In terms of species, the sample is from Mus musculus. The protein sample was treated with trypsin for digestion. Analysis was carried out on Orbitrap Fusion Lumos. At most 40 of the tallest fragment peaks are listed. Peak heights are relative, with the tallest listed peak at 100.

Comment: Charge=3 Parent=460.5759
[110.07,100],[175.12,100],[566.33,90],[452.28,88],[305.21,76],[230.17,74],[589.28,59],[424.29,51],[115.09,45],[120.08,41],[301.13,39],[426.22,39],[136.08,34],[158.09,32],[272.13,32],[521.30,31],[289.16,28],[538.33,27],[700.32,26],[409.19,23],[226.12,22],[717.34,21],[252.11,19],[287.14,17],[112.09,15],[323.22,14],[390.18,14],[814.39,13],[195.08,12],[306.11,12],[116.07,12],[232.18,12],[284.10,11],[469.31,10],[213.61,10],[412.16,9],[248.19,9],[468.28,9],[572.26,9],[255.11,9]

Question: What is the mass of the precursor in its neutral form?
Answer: With 1.00728 as the proton mass, (m/z − 1.00728) × 3 = 1378.706 Da.

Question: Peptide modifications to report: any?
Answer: Yes. On the peptide: a TMTpro tag on the N-terminus.

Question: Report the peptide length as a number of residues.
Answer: A total of 8 residues.

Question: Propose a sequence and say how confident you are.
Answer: [+304.2071]-FNPQYHNR, almost certain

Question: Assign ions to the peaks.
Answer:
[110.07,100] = imm. H,[175.12,100] = y1,[566.33,90] = b2,[452.28,88] = b1,[305.21,76] = tag ion,[230.17,74] = unknown,[589.28,59] = y4,[424.29,51] = a1,[115.09,45] = unknown,[120.08,41] = imm. F,[301.13,39] = int(YH),[426.22,39] = y3,[136.08,34] = imm. Y,[158.09,32] = y1-NH3,[272.13,32] = y2-NH3,[521.30,31] = unknown,[289.16,28] = y2,[538.33,27] = a2,[700.32,26] = y5-NH3,[409.19,23] = y3-NH3,[226.12,22] = int(PQ),[717.34,21] = y5,[252.11,19] = int(HN),[287.14,17] = unknown,[112.09,15] = imm. R-NH3,[323.22,14] = unknown,[390.18,14] = unknown,[814.39,13] = y6,[195.08,12] = unknown,[306.11,12] = unknown,[116.07,12] = unknown,[232.18,12] = unknown,[284.10,11] = unknown,[469.31,10] = unknown,[213.61,10] = y3^2+,[412.16,9] = unknown,[248.19,9] = unknown,[468.28,9] = unknown,[572.26,9] = y4-NH3,[255.11,9] = unknown

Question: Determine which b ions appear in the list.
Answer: b1 and b2.

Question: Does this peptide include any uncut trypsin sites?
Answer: Missed cleavages: none.

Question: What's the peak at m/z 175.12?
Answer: The ion y1 gives the peak at m/z 175.12; it corresponds to the last residue (R), charge 1+.